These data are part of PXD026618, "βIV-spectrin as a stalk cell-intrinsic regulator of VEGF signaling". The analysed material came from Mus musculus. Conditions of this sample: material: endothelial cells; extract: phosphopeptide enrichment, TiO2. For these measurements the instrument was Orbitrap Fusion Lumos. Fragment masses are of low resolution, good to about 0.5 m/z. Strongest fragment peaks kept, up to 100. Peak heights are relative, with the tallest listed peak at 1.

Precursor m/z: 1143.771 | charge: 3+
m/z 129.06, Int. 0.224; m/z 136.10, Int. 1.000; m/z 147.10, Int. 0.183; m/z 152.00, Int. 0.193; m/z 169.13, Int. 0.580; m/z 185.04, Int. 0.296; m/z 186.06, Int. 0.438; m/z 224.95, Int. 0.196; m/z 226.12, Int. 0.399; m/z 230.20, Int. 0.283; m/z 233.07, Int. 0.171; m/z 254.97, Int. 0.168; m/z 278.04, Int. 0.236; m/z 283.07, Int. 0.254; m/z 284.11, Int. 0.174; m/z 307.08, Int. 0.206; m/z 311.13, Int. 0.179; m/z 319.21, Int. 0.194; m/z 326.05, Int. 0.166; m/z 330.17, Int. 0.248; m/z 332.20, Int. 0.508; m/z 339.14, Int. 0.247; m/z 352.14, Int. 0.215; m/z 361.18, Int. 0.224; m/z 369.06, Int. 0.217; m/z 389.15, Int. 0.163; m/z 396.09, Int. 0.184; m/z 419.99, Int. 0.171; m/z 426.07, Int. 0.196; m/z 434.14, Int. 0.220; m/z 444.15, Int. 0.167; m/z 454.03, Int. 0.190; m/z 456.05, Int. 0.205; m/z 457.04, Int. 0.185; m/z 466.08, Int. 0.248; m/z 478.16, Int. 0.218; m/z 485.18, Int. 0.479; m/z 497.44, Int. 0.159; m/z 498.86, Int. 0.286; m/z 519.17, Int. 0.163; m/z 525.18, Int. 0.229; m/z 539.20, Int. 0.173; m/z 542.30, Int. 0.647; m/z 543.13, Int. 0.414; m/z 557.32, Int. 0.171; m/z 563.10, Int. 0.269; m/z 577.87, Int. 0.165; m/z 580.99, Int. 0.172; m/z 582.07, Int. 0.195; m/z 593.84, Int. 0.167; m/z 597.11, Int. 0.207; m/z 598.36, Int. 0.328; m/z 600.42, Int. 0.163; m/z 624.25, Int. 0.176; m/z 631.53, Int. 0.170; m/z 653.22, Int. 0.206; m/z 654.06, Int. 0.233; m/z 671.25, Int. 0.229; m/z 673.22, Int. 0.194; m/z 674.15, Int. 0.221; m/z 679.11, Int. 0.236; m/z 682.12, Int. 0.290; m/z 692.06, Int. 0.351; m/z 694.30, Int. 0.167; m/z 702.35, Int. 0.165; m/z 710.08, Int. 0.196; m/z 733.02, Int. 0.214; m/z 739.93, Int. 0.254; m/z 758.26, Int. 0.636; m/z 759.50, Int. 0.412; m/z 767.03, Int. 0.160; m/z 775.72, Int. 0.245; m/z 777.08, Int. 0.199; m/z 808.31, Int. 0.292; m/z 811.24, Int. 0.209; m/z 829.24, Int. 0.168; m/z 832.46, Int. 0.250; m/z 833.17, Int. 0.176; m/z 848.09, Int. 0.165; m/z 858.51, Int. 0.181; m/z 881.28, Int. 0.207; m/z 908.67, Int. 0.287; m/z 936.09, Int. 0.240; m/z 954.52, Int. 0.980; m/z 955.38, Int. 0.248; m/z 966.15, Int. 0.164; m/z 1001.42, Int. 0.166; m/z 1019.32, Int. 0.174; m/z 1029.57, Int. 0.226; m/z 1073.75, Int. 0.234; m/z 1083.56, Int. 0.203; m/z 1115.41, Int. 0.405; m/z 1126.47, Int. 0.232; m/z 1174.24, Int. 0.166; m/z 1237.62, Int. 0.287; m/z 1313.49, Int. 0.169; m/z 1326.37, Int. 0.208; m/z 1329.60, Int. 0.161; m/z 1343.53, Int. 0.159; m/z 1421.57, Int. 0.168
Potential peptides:
#1 GQMT[+79.9663]EDIRSDVEEPDS[+79.9663]S[+79.9663]DDEPVSEGPQLK (55%)
#2 GQMT[+79.9663]EDIRS[+79.9663]DVEEPDS[+79.9663]SDDEPVSEGPQLK (15%)
#3 GQMTEDIRS[+79.9663]DVEEPDS[+79.9663]S[+79.9663]DDEPVSEGPQLK (15%)
#4 GQMT[+79.9663]EDIRS[+79.9663]DVEEPDSS[+79.9663]DDEPVSEGPQLK (15%)
Same sequence; the site is what is uncertain.
Measured neutral mass: 3428.291 Da
What each peak is (top candidate): 954.52 y9; 542.30 y5; 758.26 y7; 169.13 b2-17; 485.18 y4; 186.06 b2; 1115.41 b10-98; 692.06 y13-98^2+; 955.38 y9 isotope; 671.25 y6; 129.06 y1-18; 1083.56 y10; 147.10 y1; 1313.49 y12; 1343.53 b12-98